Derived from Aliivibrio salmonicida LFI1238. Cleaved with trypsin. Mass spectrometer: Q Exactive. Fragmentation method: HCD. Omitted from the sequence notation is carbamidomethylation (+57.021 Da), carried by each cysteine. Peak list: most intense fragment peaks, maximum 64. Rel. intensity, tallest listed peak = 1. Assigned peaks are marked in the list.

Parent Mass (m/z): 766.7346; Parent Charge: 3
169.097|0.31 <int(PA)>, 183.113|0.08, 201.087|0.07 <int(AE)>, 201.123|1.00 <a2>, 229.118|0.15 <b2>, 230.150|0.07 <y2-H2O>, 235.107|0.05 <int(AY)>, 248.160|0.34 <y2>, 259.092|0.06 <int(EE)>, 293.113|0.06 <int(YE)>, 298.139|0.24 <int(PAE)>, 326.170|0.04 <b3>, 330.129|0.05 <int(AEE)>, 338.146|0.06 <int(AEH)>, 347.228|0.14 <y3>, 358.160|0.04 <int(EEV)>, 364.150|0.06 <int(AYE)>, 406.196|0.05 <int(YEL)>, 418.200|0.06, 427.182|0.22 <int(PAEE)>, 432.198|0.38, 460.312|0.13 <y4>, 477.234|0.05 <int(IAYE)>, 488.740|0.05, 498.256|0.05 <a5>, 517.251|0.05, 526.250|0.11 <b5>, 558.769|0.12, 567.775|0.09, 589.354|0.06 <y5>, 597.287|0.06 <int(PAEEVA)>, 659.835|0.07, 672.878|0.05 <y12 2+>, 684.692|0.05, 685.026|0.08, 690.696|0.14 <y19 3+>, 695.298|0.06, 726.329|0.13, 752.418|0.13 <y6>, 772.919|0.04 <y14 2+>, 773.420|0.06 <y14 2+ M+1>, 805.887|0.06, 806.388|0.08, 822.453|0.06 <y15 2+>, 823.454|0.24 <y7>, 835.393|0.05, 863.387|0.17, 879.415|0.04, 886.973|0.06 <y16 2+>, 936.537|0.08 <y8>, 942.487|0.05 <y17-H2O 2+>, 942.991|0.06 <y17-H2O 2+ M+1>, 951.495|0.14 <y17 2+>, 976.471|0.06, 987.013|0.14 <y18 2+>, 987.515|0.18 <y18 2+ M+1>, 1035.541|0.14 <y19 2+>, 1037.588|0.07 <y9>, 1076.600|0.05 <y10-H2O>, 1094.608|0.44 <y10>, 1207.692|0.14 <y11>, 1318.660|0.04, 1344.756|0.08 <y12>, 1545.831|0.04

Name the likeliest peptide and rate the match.
DLPAEEVAEHIGTIAYELVTK (99%)